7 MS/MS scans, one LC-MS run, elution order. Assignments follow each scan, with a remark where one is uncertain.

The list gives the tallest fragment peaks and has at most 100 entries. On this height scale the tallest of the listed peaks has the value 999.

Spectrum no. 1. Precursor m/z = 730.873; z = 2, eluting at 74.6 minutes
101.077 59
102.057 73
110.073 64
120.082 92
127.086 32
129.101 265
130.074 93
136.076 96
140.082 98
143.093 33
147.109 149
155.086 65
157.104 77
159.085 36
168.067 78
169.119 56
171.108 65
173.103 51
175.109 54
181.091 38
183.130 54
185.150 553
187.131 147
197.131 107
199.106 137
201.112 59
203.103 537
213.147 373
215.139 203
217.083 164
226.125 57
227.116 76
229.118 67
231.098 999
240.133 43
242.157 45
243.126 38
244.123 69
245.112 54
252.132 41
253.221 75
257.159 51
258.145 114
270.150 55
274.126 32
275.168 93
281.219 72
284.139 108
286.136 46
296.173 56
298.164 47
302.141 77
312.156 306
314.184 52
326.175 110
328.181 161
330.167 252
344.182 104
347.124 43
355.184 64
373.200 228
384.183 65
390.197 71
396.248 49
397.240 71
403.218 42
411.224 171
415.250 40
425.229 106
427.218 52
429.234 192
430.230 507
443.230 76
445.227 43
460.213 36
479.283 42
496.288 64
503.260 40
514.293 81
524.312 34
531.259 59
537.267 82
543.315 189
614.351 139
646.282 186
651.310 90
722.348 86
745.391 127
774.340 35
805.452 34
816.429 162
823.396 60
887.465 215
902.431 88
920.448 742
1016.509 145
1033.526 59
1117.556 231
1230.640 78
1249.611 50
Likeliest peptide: TEITEAAMALGPEK
Certainty: 90%
Lower-ranked matches: none
Explained peaks:
| m/z | ion |
|---|---|
| 430.230 | y4 |
| 543.315 | y5 |
| 614.351 | y6 |
| 745.391 | y7 |
| 373.200 | y7²⁺ |
| 816.429 | y8 |
| 887.465 | y9 |
| 1016.509 | y10 |
| 1117.556 | y11 |
| 1230.640 | y12 |
| 231.098 | b2 |
| 344.182 | b3 |
| 445.227 | b4 |
| 129.101 | y1-H2O |
| 258.145 | y2-H2O |
| 326.175 | b3-H2O |
| 427.218 | b4-H2O |
| 203.103 | a2 |

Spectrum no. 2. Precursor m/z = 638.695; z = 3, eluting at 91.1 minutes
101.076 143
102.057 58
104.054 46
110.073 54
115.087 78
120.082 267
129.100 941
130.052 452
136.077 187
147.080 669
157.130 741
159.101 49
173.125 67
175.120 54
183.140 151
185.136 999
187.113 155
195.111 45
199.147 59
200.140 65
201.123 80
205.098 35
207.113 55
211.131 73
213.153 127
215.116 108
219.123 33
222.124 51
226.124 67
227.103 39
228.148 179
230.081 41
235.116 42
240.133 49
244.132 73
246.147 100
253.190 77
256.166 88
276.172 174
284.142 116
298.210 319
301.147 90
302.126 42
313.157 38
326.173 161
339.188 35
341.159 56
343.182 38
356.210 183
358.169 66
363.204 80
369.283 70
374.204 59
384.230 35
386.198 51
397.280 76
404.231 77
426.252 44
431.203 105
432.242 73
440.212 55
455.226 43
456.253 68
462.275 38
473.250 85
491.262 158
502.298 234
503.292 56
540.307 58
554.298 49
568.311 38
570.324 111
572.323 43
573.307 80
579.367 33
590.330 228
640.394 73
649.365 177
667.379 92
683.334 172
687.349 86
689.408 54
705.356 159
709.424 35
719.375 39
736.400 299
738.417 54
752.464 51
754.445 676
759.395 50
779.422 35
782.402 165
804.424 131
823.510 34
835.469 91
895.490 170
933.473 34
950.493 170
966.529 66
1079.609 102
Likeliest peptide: LALVKDNPLDVSFKQVQ
Certainty: 99%
Lower-ranked matches: none
Explained peaks:
| m/z | ion |
|---|---|
| 246.147 | y2 |
| 374.204 | y3 |
| 502.298 | y4 |
| 649.365 | y5 |
| 736.400 | y6 |
| 835.469 | y7 |
| 950.493 | y8 |
| 759.395 | y13²⁺ |
| 298.210 | b3 |
| 397.280 | b4 |
| 640.394 | b6 |
| 754.445 | b7 |
| 426.252 | b8²⁺ |
| 1079.609 | b10 |
| 540.307 | b10²⁺ |
| 130.052 | y1-NH3 |
| 719.375 | y6-NH3 |
| 933.473 | y8-NH3 |
| 369.283 | a4 |
| 326.173 | internal PLD |
| 363.204 | internal SFK |
| 404.231 | internal FKQ |
| 440.212 | internal DNPL |
| 455.226 | internal KDNP |
| 491.262 | internal SFKQ |
| 120.082 | immonium F |

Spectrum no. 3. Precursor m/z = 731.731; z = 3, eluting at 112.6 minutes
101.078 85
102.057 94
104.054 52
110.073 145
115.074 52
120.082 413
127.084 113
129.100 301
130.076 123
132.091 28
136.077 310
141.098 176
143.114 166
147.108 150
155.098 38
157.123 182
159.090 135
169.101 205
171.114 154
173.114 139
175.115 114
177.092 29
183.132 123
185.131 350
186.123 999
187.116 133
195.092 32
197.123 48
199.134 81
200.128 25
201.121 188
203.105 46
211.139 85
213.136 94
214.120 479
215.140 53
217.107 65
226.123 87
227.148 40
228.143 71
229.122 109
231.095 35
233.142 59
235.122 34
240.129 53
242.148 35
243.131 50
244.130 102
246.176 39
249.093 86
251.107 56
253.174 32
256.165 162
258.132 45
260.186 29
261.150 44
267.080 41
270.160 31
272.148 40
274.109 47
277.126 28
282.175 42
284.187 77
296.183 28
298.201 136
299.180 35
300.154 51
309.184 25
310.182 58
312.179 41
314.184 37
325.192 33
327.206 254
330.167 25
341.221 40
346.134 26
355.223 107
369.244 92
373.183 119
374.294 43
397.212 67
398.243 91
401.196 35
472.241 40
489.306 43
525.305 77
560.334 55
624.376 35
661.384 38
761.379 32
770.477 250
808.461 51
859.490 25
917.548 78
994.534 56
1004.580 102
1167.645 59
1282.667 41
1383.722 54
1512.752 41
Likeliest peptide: NVLAIAVETDYSFPLADKVK
Certainty: 99%
Lower-ranked matches: none
Explained peaks:
| m/z | ion |
|---|---|
| 489.306 | y4 |
| 560.334 | y5 |
| 770.477 | y7 |
| 917.548 | y8 |
| 1004.580 | y9 |
| 1167.645 | y10 |
| 1282.667 | y11 |
| 1383.722 | y12 |
| 1512.752 | y13 |
| 214.120 | b2 |
| 327.206 | b3 |
| 398.243 | b4 |
| 310.182 | b3-NH3 |
| 186.123 | a2 |
| 256.165 | internal AIA |
| 300.154 | internal AVE |
| 330.167 | internal VET |
| 397.212 | internal PLAD |
| 525.305 | internal PLADK |
| 624.376 | internal PLADKV |
| 102.057 | immonium E |
| 120.082 | immonium F |
| 136.077 | immonium Y |

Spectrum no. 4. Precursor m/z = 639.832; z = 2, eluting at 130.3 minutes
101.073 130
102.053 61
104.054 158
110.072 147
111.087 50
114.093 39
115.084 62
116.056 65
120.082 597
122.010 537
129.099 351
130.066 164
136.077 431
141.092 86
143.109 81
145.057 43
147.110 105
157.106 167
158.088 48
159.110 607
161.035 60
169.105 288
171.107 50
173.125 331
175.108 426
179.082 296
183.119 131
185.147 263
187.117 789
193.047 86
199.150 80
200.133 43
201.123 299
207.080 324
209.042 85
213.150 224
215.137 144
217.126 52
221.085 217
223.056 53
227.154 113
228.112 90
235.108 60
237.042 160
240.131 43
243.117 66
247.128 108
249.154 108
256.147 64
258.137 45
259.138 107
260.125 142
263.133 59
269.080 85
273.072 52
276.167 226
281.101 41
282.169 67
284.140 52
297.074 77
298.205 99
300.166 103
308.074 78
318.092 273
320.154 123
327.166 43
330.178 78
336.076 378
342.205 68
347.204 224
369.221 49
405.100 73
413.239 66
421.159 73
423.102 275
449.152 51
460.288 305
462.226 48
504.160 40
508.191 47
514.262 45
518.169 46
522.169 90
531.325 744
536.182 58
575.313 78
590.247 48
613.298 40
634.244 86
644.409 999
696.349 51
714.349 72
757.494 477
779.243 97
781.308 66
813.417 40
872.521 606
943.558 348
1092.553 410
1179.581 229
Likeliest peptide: VSC(+45.99)ADILALATR
Certainty: 75%
Lower-ranked matches: VSC(+45.99)ADIIALATR (prob. 20%)
Leucine and isoleucine cannot be told apart here.
Explained peaks, assuming the first:
| m/z | ion |
|---|---|
| 276.167 | y2 |
| 347.204 | y3 |
| 460.288 | y4 |
| 531.325 | y5 |
| 644.409 | y6 |
| 757.494 | y7 |
| 872.521 | y8 |
| 943.558 | y9 |
| 1092.553 | y10 |
| 1179.581 | y11 |
| 522.169 | b5 |
| 259.138 | y2-NH3 |
| 330.178 | y3-NH3 |
| 318.092 | b3-H2O |
| 504.160 | b5-H2O |
| 308.074 | internal SC(+45.99)A |
| 342.205 | internal DIL |
| 413.239 | internal ADIL |
| 423.102 | internal SC(+45.99)AD |
| 449.152 | internal C(+45.99)ADI |

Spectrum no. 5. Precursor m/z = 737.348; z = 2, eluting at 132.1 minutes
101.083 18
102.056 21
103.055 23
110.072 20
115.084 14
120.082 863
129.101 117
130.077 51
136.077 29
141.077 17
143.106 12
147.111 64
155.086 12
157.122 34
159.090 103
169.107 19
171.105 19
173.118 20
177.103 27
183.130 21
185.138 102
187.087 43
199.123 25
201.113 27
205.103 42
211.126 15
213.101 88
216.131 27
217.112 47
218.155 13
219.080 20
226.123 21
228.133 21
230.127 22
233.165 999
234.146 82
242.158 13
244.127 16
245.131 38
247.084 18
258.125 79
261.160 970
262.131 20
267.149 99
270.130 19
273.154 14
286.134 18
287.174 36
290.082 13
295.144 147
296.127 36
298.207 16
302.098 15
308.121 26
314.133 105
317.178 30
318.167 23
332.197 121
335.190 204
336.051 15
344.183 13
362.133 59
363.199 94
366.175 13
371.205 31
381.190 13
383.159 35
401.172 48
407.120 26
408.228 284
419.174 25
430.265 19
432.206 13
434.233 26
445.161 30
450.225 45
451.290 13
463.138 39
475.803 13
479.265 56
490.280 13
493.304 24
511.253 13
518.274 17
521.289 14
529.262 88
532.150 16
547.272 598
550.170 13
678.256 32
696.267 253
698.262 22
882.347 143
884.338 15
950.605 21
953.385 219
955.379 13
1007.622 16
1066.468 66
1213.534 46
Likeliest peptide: IFFIAWC(+45.99)PDTSK
Certainty: 99%
Lower-ranked matches: none
Explained peaks:
| m/z | ion |
|---|---|
| 147.111 | y1 |
| 234.146 | y2 |
| 335.190 | y3 |
| 547.272 | y5 |
| 696.267 | y6 |
| 882.347 | y7 |
| 953.385 | y8 |
| 1066.468 | y9 |
| 1213.534 | y10 |
| 261.160 | b2 |
| 408.228 | b3 |
| 129.101 | y1-H2O |
| 216.131 | y2-H2O |
| 317.178 | y3-H2O |
| 318.167 | y3-NH3 |
| 432.206 | y4-H2O |
| 529.262 | y5-H2O |
| 678.256 | y6-H2O |
| 233.165 | a2 |
| 230.127 | internal AW-CO |
| 258.125 | internal AW |
| 267.149 | internal FF-CO |
| 295.144 | internal FF |
| 314.133 | internal PDT |
| 332.197 | internal FIA |
| 371.205 | internal IAW |
| 407.120 | internal AWC(+45.99) |
| 479.265 | internal FFIA |
| 518.274 | internal FIAW |
| 120.082 | immonium F |
| 159.090 | immonium W |

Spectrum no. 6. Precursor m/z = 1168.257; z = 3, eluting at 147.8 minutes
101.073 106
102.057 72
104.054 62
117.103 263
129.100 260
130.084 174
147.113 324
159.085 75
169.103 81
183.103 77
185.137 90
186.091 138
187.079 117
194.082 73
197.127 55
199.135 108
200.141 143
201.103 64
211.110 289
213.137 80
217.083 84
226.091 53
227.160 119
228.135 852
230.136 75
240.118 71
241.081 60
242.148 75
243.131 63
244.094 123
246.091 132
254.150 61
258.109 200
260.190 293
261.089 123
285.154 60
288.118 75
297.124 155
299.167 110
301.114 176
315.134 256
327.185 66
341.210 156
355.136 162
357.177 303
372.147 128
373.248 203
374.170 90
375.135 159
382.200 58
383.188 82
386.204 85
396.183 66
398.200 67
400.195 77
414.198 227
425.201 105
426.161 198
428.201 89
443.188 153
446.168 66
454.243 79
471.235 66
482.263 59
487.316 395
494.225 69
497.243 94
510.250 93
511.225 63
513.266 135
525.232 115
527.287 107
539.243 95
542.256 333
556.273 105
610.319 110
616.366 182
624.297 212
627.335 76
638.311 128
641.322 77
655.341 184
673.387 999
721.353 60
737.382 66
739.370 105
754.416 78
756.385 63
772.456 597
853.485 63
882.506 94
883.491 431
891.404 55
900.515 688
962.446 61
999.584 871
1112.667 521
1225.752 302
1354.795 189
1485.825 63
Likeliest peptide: VQENALTGTTTKADDASEANMELLVQVGENLLK
Certainty: 99%
Lower-ranked matches: none
Explained peaks:
| m/z | ion |
|---|---|
| 147.113 | y1 |
| 616.366 | y5 |
| 673.387 | y6 |
| 772.456 | y7 |
| 900.515 | y8 |
| 999.584 | y9 |
| 1112.667 | y10 |
| 1225.752 | y11 |
| 1354.795 | y12 |
| 1485.825 | y13 |
| 228.135 | b2 |
| 357.177 | b3 |
| 542.256 | b5 |
| 655.341 | b6 |
| 756.385 | b7 |
| 130.084 | y1-NH3 |
| 882.506 | y8-H2O |
| 883.491 | y8-NH3 |
| 211.110 | b2-NH3 |
| 525.232 | b5-NH3 |
| 638.311 | b6-NH3 |
| 200.141 | a2 |
| 217.083 | internal SE |
| 244.094 | internal EN |
| 246.091 | internal NM |
| 258.109 | internal QE |
| 261.089 | internal ME |
| 285.154 | internal QVG |
| 288.118 | internal ASE |
| 301.114 | internal GEN |
| 375.135 | internal NME |
| 414.198 | internal QVGE |
| 443.188 | internal QENA |
| 446.168 | internal EANM |
| 104.054 | immonium M |

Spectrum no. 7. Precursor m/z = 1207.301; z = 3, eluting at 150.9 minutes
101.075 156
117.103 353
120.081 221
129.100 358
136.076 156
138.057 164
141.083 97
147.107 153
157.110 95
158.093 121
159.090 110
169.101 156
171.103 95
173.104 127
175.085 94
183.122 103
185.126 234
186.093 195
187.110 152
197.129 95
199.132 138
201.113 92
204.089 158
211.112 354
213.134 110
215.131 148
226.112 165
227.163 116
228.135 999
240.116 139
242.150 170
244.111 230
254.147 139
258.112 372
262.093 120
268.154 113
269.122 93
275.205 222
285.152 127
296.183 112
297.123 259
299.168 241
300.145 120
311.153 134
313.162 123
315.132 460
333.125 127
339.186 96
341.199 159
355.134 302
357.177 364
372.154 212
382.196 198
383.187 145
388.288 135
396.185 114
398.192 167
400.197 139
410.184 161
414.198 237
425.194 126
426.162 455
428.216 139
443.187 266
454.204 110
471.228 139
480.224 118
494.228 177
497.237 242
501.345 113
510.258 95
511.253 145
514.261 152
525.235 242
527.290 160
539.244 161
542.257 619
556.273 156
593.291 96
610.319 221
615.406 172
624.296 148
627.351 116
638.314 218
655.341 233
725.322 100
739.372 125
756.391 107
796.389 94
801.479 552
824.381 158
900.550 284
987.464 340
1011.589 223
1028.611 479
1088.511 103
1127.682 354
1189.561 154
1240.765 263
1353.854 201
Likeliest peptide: VQENALTGTATTFDDASVANM(+15.99)ILLVQVGENLLKK
Certainty: 90%
Lower-ranked matches: none
Explained peaks:
| m/z | ion |
|---|---|
| 275.205 | y2 |
| 388.288 | y3 |
| 801.479 | y7 |
| 900.550 | y8 |
| 1028.611 | y9 |
| 1127.682 | y10 |
| 1240.765 | y11 |
| 1353.854 | y12 |
| 228.135 | b2 |
| 357.177 | b3 |
| 542.257 | b5 |
| 655.341 | b6 |
| 756.391 | b7 |
| 1011.589 | y9-NH3 |
| 211.112 | b2-NH3 |
| 525.235 | b5-NH3 |
| 638.314 | b6-NH3 |
| 739.372 | b7-NH3 |
| 796.389 | b8-NH3 |
| 514.261 | a5 |
| 627.351 | a6 |
| 315.132 | internal ENA |
| 333.125 | internal ANM(+15.99) |
| 372.154 | internal QEN |
| 414.198 | internal QVGE |
| 428.216 | internal ENAL |
| 443.187 | internal QENA |
| 120.081 | immonium F |

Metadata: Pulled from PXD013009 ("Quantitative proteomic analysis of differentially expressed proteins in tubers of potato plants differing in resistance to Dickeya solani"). Organism: Solanum tuberosum. Lyophilized tuber tissue solubilized in ammonium bicarbonate/SDS, acetone precipitated, Lys-C and trypsin digested; nanoACQUITY BEH C18 nano-LC (5-35% acetonitrile, 180 min) coupled to Q Exactive, data-dependent MS/MS. Recorded for this sample: material: tuber tissue. The peptides result from digestion with trypsin. For these measurements the instrument was Q Exactive.